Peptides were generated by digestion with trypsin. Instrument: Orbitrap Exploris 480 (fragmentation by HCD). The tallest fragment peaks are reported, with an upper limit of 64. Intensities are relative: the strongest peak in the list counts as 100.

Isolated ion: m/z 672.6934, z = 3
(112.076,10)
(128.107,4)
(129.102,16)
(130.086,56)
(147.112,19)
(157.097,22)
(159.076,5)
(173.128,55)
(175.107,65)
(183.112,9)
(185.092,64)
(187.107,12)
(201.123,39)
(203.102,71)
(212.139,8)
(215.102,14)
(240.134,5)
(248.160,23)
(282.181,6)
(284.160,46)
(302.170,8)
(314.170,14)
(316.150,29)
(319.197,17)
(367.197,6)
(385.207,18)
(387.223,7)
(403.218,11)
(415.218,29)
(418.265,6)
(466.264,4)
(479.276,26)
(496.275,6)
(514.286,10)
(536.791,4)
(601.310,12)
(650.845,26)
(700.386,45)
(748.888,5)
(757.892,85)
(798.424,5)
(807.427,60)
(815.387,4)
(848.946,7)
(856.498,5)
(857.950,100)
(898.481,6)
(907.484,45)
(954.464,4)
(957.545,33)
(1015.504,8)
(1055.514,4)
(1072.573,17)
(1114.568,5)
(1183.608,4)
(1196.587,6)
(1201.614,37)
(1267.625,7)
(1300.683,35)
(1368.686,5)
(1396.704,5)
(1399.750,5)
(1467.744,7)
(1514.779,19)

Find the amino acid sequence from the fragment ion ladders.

The precursor ion at m/z 672.6934 carries charge 3+, so its neutral mass is 2015.058 Da.

Reading from the C-terminal end, the y series starts at water plus a proton (19.018):
y1 147.112: +128.094 = K
y2 248.160: +101.048 = T
y3 319.197: +71.037 = A
y4 418.265: +99.068 = V
y? 856.498: +438.233 = an unread stretch
y? 957.545: +101.047 = T
y? 1072.573: +115.028 = D
y? 1201.614: +129.041 = E
y? 1300.683: +99.069 = V
y? 1399.750: +99.067 = V
y? 1514.779: +115.029 = D
Gap between the last y ion and the whole peptide (MH+): 501.29 = an unread stretch

b-ion ladder, read starting at the N-terminus, from a single proton (1.007):
b2 203.102: +202.095 = a gap (could be A + M, or T + T, in either order)
b3 302.170: +99.068 = V
b4 403.218: +101.048 = T

The complement of y 1514.779 lies 99.08 from b 403.218: V

From these steps alone: {202.095}VTVDVVEDT{438.233}VATK.

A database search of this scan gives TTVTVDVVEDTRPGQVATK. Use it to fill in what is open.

202.095 Da is TT, whose residues add up to 202.095.
438.233 Da is RPGQ, whose residues add up to 438.234.
Calculated mass 2015.053 Da; observed 2015.058 Da.

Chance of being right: 99%
Peak identities:
mz,ion
129.10,y1-18
130.09,y1-17
147.11,y1
175.11,a2
185.09,b2-18
187.11,internal VD-28
201.12,y4-17^2+
203.10,b2
215.10,internal VD
248.16,y2
284.16,b3-18
302.17,b3
314.17,internal VDV
316.15,internal TVD
319.20,y3
385.21,b4-18
403.22,b4
415.22,internal VTVD
418.27,y4
479.28,y9^2+
536.79,y10^2+
601.31,y11^2+
650.85,y12^2+
748.89,y14-18^2+
757.89,y14^2+
798.42,y15-18^2+
807.43,y15^2+
848.95,y16-18^2+
856.50,y8
857.95,y16^2+
898.48,y17-18^2+
907.48,y17^2+
957.55,y9
1072.57,y10
1183.61,y11-18
1201.61,y11
1300.68,y12
1396.70,b13-17
1399.75,y13
1514.78,y14